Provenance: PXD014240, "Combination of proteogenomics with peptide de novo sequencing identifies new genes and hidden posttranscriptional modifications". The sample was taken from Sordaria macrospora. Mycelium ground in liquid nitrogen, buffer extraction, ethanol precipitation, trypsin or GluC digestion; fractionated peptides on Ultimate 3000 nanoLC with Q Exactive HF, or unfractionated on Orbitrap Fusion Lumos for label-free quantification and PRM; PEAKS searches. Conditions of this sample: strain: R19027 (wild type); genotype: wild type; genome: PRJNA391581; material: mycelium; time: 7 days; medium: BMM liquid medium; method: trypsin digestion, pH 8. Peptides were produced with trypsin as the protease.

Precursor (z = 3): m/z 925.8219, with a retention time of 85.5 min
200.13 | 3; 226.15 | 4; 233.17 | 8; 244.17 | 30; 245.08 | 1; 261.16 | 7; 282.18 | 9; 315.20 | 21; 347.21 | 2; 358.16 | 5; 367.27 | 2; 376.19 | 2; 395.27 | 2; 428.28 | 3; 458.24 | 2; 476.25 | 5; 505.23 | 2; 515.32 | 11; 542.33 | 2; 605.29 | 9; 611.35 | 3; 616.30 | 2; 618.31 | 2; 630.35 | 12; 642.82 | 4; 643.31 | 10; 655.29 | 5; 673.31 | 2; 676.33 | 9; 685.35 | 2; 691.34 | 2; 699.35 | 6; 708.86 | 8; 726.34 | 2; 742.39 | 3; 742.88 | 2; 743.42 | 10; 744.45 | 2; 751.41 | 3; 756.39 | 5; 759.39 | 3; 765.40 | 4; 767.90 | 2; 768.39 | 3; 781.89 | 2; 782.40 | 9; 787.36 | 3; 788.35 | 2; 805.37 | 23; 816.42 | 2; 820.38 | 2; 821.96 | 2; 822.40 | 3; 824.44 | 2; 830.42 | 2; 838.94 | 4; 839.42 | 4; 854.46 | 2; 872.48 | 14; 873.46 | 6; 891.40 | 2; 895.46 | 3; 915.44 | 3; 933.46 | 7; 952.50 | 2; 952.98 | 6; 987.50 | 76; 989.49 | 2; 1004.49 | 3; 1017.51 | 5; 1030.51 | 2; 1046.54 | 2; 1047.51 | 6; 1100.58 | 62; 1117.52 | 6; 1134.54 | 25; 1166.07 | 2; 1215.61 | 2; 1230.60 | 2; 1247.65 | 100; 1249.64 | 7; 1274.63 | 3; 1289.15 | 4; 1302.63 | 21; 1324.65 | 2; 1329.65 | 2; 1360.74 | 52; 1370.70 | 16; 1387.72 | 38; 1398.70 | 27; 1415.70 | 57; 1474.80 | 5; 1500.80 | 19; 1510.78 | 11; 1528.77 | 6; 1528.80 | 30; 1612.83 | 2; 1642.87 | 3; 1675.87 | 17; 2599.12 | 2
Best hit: KAFEEAEKNSPAIIFIDEIDSIAPK 99%
Chemical formula: C126H199N29O41; Protein match: CDC48 protein (SMACR_00109, A0A8S8ZNS3); Species: Sordaria macrospora
Explained peaks: y(11) = 1247.65, y(9) = 987.50, y(10) = 1100.58, b(13) = 1415.70, y(12) = 1360.74, a(13) = 1387.72, y(2) = 244.17, b(14) = 1528.80, b(13)-NH3 = 1398.70, b(10) = 1134.54, b(7) = 805.37, b(12) = 1302.63, y(3) = 315.20, a(14) = 1500.80, b(15) = 1675.87, y(8) = 872.48, y(6) = 630.35, b(14)-H2O = 1510.78, y(5) = 515.32, y(7) = 743.42, b(12)-NH3^2 = 643.31, PAI internal = 282.18, b(6) = 676.33, b(5) = 605.29, IF-CO internal = 233.17, b(8) = 933.46, IF internal = 261.16, b(13)-H2O^2 = 699.35, b(9) = 1047.51, b(10)-NH3 = 1117.52, b(4) = 476.25, IDE internal = 358.16, b(14)-NH3^2 = 756.39, y(2)-H2O = 226.15, b(12)-H2O^2 = 642.82, y(4) = 428.28, b(7)-H2O = 787.36, b(21)-NH3^2 = 1166.07, FID internal = 376.19, b(4)-H2O = 458.24, PAII internal = 395.27, b(7)-NH3 = 788.35, y(8)-H2O = 854.46, b(3) = 347.21, PAIIF internal = 542.33, b(11)^2 = 616.30, b(17)^2 = 952.50, DE internal = 245.08